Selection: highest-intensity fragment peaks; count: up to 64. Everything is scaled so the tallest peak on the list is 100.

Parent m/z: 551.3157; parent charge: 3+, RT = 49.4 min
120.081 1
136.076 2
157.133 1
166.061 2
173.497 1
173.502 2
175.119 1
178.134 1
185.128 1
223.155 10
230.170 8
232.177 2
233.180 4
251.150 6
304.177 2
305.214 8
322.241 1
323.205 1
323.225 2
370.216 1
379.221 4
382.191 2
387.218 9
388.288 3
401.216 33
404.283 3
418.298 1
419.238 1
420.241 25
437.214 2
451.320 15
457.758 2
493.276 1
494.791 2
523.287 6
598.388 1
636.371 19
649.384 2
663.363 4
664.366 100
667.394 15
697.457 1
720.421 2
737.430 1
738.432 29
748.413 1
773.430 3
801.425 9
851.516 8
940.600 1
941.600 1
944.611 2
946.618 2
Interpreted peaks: 451.320: y1 +K(tmtpro) | 667.394: y3 +DT | 738.432: y4 +A | 851.516: y5 +I | 494.791: y6++ +H | 420.241: b1 +(tmtpro)-D | 664.366: b3 +MI | 801.425: b4 +H | 401.216: b4++ | 457.758: b5++ +I | 493.276: b6++ +A | 649.384: y3-H2O | 720.421: y4-H2O | 523.287: a2 | 636.371: a3 | 773.430: a4 | 157.133: int IA-CO | 185.128: int IA | 223.155: int IH-CO | 251.150: int IH | 382.191: int MIH | 437.214: int HIAD | 305.214: tag ion
Candidate peptides: {"(tmtpro)-DMIHIADTK(tmtpro)": 0.99}
PTMs: a TMTpro tag on the N-terminus and a TMTpro tag on K9; Formula: C60[13C]14H124N14[15N]4O21S; Precursor mass error: -0.5 ppm; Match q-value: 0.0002; Taxon: Rattus norvegicus; Residues whose order the peaks leave open: M2-I3, D7-T8

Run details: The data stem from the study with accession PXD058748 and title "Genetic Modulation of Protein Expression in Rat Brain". The sample was obtained from Rattus norvegicus. Conditions of this sample: material: whole brain. Peptides were produced with trypsin as the protease. These are HCD spectra acquired on Orbitrap Fusion.